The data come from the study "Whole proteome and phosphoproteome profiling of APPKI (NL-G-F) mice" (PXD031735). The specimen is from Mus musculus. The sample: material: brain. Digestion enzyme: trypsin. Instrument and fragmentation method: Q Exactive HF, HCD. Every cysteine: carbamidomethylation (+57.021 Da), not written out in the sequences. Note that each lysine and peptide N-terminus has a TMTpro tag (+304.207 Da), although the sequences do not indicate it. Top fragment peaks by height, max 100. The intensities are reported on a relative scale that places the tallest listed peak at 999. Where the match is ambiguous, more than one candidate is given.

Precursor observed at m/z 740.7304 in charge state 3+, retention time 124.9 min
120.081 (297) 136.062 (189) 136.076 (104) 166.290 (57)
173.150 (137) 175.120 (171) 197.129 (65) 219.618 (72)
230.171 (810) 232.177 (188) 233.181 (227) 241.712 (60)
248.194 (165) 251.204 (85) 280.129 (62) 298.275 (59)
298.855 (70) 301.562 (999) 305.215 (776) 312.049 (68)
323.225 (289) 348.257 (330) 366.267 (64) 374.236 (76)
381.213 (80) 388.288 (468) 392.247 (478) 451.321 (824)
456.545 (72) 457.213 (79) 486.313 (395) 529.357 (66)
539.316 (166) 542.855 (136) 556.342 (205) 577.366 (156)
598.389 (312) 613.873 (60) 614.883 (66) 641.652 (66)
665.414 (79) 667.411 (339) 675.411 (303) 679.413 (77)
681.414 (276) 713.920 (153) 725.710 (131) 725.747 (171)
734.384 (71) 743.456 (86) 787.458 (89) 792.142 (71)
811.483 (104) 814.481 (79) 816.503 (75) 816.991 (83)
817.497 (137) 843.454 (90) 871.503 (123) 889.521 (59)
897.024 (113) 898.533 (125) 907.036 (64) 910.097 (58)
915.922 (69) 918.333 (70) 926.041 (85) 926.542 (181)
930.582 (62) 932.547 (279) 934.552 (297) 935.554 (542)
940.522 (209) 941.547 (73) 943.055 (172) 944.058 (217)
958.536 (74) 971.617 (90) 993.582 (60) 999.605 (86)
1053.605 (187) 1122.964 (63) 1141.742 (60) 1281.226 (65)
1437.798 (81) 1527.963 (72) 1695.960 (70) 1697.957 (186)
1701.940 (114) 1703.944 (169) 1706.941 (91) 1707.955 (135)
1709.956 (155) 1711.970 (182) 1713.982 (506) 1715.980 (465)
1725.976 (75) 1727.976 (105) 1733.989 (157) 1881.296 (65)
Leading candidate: SFKLS[Phospho]GFS[Phospho]FK
Probability: 99%
Modifications: phosphorylation on S5 and phosphorylation on S8
Formula: C80[13C]21H159N15[15N]6O29P2
Calculated mass: 2219.1614 Da
Error: +3.6 ppm
Bond coverage: 6 of 9
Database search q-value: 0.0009
Protein: Myristoylated alanine-rich C-kinase substrate (Marcks, P26645)
Residues: 156-165
Observed mass: 2219.169 Da
Assignments: imm F at 120.081, intact tag at 305.215, b1 at 392.247, y1 at 451.321, b3(2+) at 486.313, b2 at 539.316, b4(2+) at 542.855, b5-H3PO4(2+) at 577.366, y2 at 598.389, y3-H3PO4 at 667.411, b7-H3PO4(2+) at 679.413, y4-H3PO4 at 814.481, y5-H3PO4 at 871.503, b3 at 971.617